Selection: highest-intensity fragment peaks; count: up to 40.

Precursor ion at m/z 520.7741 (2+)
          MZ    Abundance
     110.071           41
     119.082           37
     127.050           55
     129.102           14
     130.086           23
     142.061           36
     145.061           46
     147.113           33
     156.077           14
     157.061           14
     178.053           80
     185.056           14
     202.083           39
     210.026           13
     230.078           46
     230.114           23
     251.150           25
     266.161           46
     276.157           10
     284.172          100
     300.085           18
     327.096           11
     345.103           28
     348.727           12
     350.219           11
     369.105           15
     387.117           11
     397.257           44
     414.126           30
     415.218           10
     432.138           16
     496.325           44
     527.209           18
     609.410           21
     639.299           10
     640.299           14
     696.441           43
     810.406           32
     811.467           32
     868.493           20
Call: (+57.02)-DGDSLVIHK
P(correct): 0.80
Next best: D(+57.02)GDSLVIHK, probability 0.10
Too few site-determining ions to place the modification firmly.
Precursor neutral mass: 1039.534 Da
Peak assignments (top candidate):
immonium H	110.071
y1-H2O	129.102
y1-NH3	130.086
a1	145.061
y1	147.113
a2	202.083
b2	230.078
int(IH)	251.150
y2-H2O	266.161
y2	284.172
b3-H2O	327.096
b3	345.103
y6++	348.727
int(VIH)	350.219
y3	397.257
b4-H2O	414.126
int(DSLV)	415.218
b4	432.138
y4	496.325
b5-H2O	527.209
y5	609.410
y6	696.441
y7	811.467
y8	868.493

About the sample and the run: The sample comes from Temnothorax nylanderi. The proteins underwent trypsin digestion. Instrument: Q Exactive HF; fragmentation: HCD.